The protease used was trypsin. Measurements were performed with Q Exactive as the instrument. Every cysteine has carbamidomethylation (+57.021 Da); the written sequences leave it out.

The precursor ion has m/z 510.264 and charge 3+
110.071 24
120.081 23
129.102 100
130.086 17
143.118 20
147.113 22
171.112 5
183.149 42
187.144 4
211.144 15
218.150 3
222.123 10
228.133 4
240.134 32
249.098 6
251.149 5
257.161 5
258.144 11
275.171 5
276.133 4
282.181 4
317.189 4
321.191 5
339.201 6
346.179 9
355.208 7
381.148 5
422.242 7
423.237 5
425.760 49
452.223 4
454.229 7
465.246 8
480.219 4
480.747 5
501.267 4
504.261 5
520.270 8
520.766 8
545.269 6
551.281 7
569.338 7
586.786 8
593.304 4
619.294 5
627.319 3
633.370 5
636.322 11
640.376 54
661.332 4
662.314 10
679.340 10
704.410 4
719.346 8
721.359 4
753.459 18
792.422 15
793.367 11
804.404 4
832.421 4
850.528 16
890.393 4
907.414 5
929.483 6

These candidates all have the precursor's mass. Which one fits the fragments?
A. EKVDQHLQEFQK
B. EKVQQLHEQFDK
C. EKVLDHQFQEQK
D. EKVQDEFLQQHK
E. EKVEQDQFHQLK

The answer is EKVDQHLQEFQK, option A. b and y ion matches: 11 for A, 4 for B, 6 for C, 6 for D and 4 for E.

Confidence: firm, 99%
Peak labels: 110.071 imm. H | 120.081 imm. F | 129.102 y1-H2O | 130.086 y1-NH3 | 147.113 y1 | 240.134 b2-H2O | 257.161 y2-H2O | 258.144 b2 | 275.171 y2 | 339.201 b3-H2O | 381.148 internal DQH | 422.242 y3 | 454.229 b4-H2O | 465.246 y7^2+ | 480.219 internal VDQH | 480.747 b8-H2O^2+ | 504.261 precursor-H2O^3+ | 520.270 y8-H2O^2+ | 520.766 y8-NH3^2+ | 545.269 b9-H2O^2+ | 551.281 y4 | 586.786 y9^2+ | 619.294 b10-NH3^2+ | 627.319 y10-H2O^2+ | 636.322 y10^2+ | 661.332 y5-H2O | 662.314 y5-NH3 | 679.340 y5 | 719.346 b6-H2O | 792.422 y6 | 929.483 y7
Looks chimeric with: AVPIATLHAK [z=2] - 171.112 b2 | 218.150 y2 | 355.208 y3 | 569.338 y5 | 640.376 y6 | 753.459 y7